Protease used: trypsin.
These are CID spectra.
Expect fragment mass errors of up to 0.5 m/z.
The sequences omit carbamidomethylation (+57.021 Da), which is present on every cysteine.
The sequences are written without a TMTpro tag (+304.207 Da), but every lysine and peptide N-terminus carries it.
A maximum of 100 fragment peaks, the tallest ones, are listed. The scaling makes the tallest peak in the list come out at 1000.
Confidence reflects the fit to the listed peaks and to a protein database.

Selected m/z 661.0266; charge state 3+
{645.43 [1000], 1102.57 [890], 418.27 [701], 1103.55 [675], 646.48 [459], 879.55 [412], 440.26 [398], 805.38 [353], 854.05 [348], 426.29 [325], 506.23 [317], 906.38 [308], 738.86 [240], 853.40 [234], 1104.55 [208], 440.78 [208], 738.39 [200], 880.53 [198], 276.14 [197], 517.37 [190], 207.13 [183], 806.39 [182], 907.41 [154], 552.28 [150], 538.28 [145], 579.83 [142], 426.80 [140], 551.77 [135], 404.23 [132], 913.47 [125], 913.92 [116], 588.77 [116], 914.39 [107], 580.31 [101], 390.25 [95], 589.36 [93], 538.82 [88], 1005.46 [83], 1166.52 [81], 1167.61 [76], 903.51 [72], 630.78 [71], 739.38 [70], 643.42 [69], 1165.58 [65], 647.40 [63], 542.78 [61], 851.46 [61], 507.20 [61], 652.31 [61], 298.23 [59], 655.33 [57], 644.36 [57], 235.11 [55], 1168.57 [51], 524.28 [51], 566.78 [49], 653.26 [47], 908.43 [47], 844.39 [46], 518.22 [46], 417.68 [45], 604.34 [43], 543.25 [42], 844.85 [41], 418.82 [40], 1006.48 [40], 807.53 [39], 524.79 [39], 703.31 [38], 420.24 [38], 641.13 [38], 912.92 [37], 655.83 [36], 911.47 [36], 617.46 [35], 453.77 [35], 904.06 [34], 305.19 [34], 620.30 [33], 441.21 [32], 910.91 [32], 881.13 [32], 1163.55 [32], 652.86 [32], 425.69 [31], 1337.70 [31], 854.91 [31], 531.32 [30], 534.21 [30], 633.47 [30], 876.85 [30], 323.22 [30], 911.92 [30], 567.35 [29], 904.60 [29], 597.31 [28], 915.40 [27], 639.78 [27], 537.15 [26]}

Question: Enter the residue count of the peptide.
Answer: It contains 15 residues.

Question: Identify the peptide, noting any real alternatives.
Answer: {"VLQPHPVTPSDTETR": "99%"}

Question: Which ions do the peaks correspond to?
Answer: y2 276.14; b1 404.23; b5²⁺ 440.26; y8²⁺ 453.77; y4 506.23; y4 isotope 507.20; b2 517.37; b2 isotope 518.22; b7²⁺ 538.28; y10²⁺ 551.77; b8-H2O²⁺ 579.83; b8²⁺ 588.77; a3 617.46; y11²⁺ 620.30; b3 645.43; b3 isotope 646.48; b11²⁺ 738.86; y7 805.38; y7 isotope 806.39; b13²⁺ 853.40; b5 879.55; b5 isotope 880.53; b14²⁺ 904.06; y8 906.38; y8 isotope 907.41; y9 1005.46; y9 isotope 1006.48; y10 1102.57; y10 isotope 1103.55

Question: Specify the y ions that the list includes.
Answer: y2, y4, y7, y8, y9, y10 and y11.

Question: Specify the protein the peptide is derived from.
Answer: Gem-associated protein 4 (GEMIN4, P57678), residues 77 to 91.

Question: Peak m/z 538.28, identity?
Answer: m/z 538.28 = b7²⁺; the first 7 residues (VLQPHPV), charge 2+.

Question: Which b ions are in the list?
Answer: b1, b2, b3, b5, b7, b8, b11, b13 and b14.